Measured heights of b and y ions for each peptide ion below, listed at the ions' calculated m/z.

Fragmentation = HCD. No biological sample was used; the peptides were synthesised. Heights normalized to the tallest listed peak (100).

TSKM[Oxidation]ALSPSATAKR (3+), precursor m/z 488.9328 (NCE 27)
365.714   100 "y7^2"
730.421   39 "y7"
409.230   28 "y8^2"
633.368   25 "y6"
475.299   21 "y4"
546.336   18 "y5"
735.371   18 "b7"
574.808   16 "y11^2"
368.189   12 "b7^2"
817.453   11 "y8"
648.339   10 "b6"
638.856   9 "y12^2"
535.254   8 "b5"
374.251   7 "y3"
501.291   7 "y10^2"
175.119   5 "y1"
189.087   5 "b2"
273.672   5 "y5^2"
317.182   5 "b3"
324.673   5 "b6^2"
416.715   5 "b8^2"
238.153   4 "y4^2"
460.231   3 "b9^2"
465.772   3 "y9^2"
682.372   3 "y13^2"
303.214   2 "y2"
464.217   2 "b4"
268.131   1 "b5^2"

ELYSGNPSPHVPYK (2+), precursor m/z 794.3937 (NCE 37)
407.229   100 "y3"
243.134   51 "b2"
924.494   38 "y8"
740.409   33 "y6"
310.176   27 "y2"
147.113   19 "y1"
506.297   18 "y4"
1182.590   18 "y11"
1095.558   10 "y10"
1082.490   9 "b10"
1345.654   8 "y12"
462.751   7 "y8^2"
827.441   6 "y7"
1038.537   6 "y9"
406.197   5 "b3"
493.229   3 "b4"
1181.559   3 "b11"
643.356   2 "y5"
664.294   2 "b6"
848.378   2 "b8"

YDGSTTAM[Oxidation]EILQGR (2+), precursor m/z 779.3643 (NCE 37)
473.283   100 "y4"
279.098   80 "b2"
232.140   72 "y2"
715.410   67 "y6"
586.367   59 "y5"
360.199   57 "y3"
862.445   35 "y7"
336.119   34 "b3"
933.482   33 "y8"
175.119   30 "y1"
1034.530   24 "y9"
1135.578   13 "y10"

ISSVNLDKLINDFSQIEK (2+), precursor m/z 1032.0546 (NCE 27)
980.468   100 "y8"
276.155   67 "y2"
389.239   67 "y3"
751.398   67 "y6"
838.946   67 "y14^2"
931.997   67 "y16^2"
970.557   67 "b9"
1083.641   67 "b10"
1093.552   67 "y9"
1206.636   67 "y10"
1449.758   67 "y12"
604.330   33 "y5"
729.378   33 "b7"
975.513   33 "y17^2"
1312.711   33 "b12"
1334.731   33 "y11"

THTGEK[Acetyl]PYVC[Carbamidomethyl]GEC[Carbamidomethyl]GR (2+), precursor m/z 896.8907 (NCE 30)
1097.450   100 "y9"
239.114   68 "b2"
1554.667   46 "y13"
696.331   32 "b6"
1453.620   26 "y12"
1267.556   23 "y10"
738.266   17 "y6"
340.162   15 "b3"
846.367   14 "y14^2"
837.334   12 "y7"
526.226   11 "b5"
392.171   5 "y3"
578.235   4 "y5"
634.282   4 "y10^2"
1396.598   3 "y11"

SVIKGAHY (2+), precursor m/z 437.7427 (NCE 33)
575.294   100 "y5"
688.378   78 "y6"
319.140   71 "y2"
447.199   69 "y4"
187.108   61 "b2"
394.227   29 "y7^2"
182.081   27 "y1"
344.692   22 "y6^2"
556.345   13 "b6"
693.404   13 "b7"
390.177   11 "y3"
347.206   10 "b7^2"
288.150   6 "y5^2"
300.192   5 "b3"

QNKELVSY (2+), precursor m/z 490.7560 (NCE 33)
182.081   100 "y1"
269.113   96 "y2"
613.330   12 "b5"
500.246   6 "b4"
712.399   6 "b6"
243.109   4 "b2"
738.403   4 "y6"
799.431   3 "b7"
400.219   2 "b7^2"
852.446   2 "y7"
368.182   1 "y3"

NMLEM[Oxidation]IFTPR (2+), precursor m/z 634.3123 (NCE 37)
246.091   100 "b2"
520.288   100 "y4"
272.172   94 "y2"
633.372   84 "y5"
373.219   69 "y3"
909.450   65 "y7"
359.175   59 "b3"
1022.534   47 "y8"
175.119   39 "y1"
780.407   37 "y6"
488.217   10 "b4"
390.707   6 "y6^2"
635.253   6 "b5"

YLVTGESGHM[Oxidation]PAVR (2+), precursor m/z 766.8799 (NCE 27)
277.155   100 "b2"
628.806   97 "y12^2"
579.272   88 "y11^2"
1157.537   73 "y11"
442.277   59 "y4"
1056.489   56 "y10"
870.425   37 "y8"
1256.605   28 "y12"
783.393   23 "y7"
376.223   22 "b3"
685.348   22 "y13^2"
1091.483   21 "b10"
175.119   18 "y1"
528.748   17 "y10^2"
999.468   17 "y9"
589.313   16 "y5"
726.372   16 "y6"
944.447   16 "b9"
477.271   8 "b4"
663.335   8 "b6"
1358.641   6 "b13"
435.716   5 "y8^2"
500.237   5 "y9^2"

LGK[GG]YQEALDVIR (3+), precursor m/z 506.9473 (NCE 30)
502.298   100 "y4"
615.382   74 "y5"
686.420   44 "y6"
387.271   37 "y3"
815.462   24 "y7"
704.373   17 "b5"
175.119   14 "y1"
904.452   14 "b7"
288.203   13 "y2"
413.251   10 "b3"
576.314   8 "b4"
833.415   8 "b6"
417.211   6 "b6^2"
1106.584   6 "y9"
171.113   5 "b2"
308.195   5 "y5^2"
943.521   5 "y8"
674.865   4 "y10^2"
352.690   3 "b5^2"
452.730   3 "b7^2"

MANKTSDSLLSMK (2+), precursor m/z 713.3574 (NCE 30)
981.492   100 "y9"
445.223   55 "b4"
612.319   47 "y11^2"
880.444   46 "y8"
365.185   33 "y3"
647.837   21 "y12^2"
147.113   14 "y1"
1223.630   14 "y11"
478.269   12 "y4"
546.270   11 "b5"
678.385   11 "y6"
278.153   10 "y2"
793.412   9 "y7"
555.297   8 "y10^2"
203.085   7 "b2"
1148.562   5 "b11"
1294.667   5 "y12"
948.445   4 "b9"
633.302   3 "b6"
1061.530   3 "b10"
591.353   2 "y5"
748.329   1 "b7"